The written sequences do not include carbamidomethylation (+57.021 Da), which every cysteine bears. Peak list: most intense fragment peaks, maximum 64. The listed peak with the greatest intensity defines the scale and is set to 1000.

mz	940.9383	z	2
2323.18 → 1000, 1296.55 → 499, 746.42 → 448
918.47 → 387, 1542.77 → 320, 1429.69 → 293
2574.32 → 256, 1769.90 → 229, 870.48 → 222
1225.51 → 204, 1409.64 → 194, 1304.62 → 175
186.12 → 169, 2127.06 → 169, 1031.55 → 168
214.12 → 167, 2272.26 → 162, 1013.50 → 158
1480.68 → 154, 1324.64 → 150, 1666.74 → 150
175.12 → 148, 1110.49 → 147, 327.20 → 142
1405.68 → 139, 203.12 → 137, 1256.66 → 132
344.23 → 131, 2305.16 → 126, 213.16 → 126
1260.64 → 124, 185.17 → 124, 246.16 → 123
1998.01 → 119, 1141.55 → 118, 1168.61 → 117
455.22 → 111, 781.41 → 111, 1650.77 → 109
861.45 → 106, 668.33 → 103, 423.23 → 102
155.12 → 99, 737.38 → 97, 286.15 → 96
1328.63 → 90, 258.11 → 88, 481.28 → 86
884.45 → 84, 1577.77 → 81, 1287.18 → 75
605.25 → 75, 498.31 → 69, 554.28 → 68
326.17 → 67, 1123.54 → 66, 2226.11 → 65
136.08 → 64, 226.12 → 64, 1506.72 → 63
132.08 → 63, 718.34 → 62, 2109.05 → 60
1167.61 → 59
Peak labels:
423.23	y3+
737.38	y6+
884.45	y7+
1013.50	y8+
1141.55	y9+
1304.62	y10+
1506.72	y12+
1650.77	y14+
1123.54	y9-H2O+
203.12	a2+
136.08	immonium Y
Best candidate: VMGSTTYQEFSNIFEK
Match confidence: fairly high, 90%
Close rivals: none
Modified residues: none
Calculated mass: 1879.8662 Da
Precursor error: -2.2 ppm
Explained intensity: 12%
Bonds covered: 8 of 15
Residues whose order the peaks leave open: V1-M2, G3-S4, S11-I13, F14-K16

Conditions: The biological material was derived from Enterobacter cloacae. Experimental condition: strain: ATCC 23355; material: cell lysate; extract: streptavidin enrichment of click-labelled proteins. Enzyme used for proteolysis: trypsin. The instrument used was Q Exactive Plus. Charge deconvolution was applied to those fragments whose charge was readable.